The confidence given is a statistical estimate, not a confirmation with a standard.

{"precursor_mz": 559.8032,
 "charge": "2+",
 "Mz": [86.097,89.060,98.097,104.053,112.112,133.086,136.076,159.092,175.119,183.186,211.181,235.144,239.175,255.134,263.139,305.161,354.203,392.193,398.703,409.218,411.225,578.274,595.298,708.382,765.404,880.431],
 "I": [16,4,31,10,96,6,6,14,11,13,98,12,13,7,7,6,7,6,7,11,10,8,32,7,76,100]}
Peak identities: 86.10 -> immonium L/I, 98.10 -> a1+, 159.09 -> immonium W, 175.12 -> y1+, 211.18 -> a2+, 239.18 -> b2+, 305.16 -> y2-NH3+, 354.20 -> b3+, 392.19 -> y3-NH3+, 409.22 -> y3+, 411.23 -> b4+, 578.27 -> y4-NH3+, 595.30 -> y4+, 708.38 -> y5+, 765.40 -> y6+, 880.43 -> y7+
Assignment: [+26.0157]-VLDGLWSFR (85%)
Mods: an acetaldehyde adduct on the N-terminus | Precursor mass error: -0.2 ppm | Cleavages seen: 6 of 8 | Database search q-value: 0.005 | Source protein: Beta-glucuronidase (Gusb, P06760) | Measured neutral mass: 1117.592 Da | Order not fixed by the main ion series: V1-L2, S7-F8

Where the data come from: Derived from Rattus norvegicus. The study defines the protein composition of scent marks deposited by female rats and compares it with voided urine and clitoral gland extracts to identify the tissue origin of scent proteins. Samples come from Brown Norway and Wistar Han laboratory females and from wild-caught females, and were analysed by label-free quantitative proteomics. Digested with trypsin.